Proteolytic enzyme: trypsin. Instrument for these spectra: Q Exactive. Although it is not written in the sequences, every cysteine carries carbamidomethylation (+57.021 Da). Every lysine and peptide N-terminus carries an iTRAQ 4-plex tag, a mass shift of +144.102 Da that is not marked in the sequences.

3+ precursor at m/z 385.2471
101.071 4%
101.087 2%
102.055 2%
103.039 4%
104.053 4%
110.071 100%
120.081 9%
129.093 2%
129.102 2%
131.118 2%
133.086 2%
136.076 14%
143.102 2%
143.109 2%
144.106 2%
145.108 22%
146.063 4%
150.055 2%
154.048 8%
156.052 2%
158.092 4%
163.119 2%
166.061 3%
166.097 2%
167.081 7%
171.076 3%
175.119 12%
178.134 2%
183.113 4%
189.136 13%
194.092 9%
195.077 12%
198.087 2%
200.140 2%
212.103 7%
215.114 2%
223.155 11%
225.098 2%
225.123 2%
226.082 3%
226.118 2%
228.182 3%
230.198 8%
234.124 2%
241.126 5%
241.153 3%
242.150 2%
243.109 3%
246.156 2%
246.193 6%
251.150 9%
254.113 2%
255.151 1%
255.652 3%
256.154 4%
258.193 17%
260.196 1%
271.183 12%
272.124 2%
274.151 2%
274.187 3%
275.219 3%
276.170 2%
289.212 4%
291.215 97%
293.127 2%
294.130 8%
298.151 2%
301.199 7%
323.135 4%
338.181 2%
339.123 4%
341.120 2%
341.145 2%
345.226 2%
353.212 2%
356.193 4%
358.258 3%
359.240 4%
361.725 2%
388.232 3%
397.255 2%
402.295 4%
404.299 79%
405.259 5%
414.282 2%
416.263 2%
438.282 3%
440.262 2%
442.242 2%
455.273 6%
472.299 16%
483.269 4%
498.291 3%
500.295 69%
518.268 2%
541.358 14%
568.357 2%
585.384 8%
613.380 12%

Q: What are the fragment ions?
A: y1 291.22, y2 404.30, y3 541.36, y3(2+) 271.18, b1 258.19, b3 500.30, b4 613.38, y1-17 274.19, y6-17(2+) 440.26, b3-17 483.27, a1 230.20, a2 358.26, a3 472.30, a4 585.38, QN-28 internal 215.11, IH-28 internal 223.16, QN internal 243.11, IH internal 251.15, QNI internal 356.19, immonium Q 101.07, immonium H 110.07, tag ion 145.11

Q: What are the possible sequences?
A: LQNIHLK
Estimated probability: 0.95

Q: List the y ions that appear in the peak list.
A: y1, y2 and y3.

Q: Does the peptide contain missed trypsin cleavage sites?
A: No missed sites.